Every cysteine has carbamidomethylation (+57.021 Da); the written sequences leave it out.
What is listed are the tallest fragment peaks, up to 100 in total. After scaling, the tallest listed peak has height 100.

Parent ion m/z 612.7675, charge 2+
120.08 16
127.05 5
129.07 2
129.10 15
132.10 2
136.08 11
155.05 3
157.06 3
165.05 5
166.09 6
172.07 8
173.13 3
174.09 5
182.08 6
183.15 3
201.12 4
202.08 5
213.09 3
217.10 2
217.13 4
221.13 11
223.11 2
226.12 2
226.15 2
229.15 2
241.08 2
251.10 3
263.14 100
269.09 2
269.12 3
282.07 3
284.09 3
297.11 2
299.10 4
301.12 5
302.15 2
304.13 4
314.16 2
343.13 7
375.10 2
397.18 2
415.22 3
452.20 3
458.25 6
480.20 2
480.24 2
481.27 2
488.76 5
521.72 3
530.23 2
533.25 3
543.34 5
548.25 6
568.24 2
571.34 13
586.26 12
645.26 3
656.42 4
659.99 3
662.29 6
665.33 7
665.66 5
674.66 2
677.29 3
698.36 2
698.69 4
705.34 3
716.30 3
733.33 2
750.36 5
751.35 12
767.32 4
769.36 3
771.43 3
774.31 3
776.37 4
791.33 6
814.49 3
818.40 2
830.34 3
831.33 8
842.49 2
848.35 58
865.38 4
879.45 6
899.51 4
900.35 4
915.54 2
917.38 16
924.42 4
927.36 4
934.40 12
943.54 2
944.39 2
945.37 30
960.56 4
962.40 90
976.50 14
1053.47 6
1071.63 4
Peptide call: GNEERFDNPF
ID confidence: 0.99
Modified residues: none
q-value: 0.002
Protein match: Galectin (lec-12, Q5ZR27)
Species: Caenorhabditis elegans
Neutral mass: 1223.520 Da
Order taken from the database: G1-N2, E4-R5
Assigned peaks: [(120.08, "imm. F"), (155.05, "b2-17"), (166.09, "y1"), (172.07, "b2"), (263.14, "y2"), (284.09, "b3-17"), (301.12, "b3"), (521.72, "b9-17^2"), (530.23, "b9^2"), (533.25, "int(RFDN)"), (548.25, "int(ERFD)"), (586.26, "b5"), (716.30, "b6-17"), (733.33, "b6"), (830.34, "b7-18"), (831.33, "b7-17"), (848.35, "b7"), (924.42, "y7"), (934.40, "a8"), (944.39, "b8-18"), (945.37, "b8-17"), (962.40, "b8"), (1053.47, "y8")]

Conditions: Organism: Caenorhabditis elegans. Conditions of this sample: strain: syp-4::ha(ie29); gfp::cosa-1(meIs8); genotype: HA-tagged SYP-4, GFP-tagged COSA-1; material: meiotic nuclei from germline; time: young adult (48 hours after L1); medium: peptone-enriched nematode growth medium with E. coli OP50; treatment: bait: anti-HA antibody (SYP-4::HA); extract: anti-HA immunoprecipitation, in-gel digestion. Proteolysis: chymotrypsin.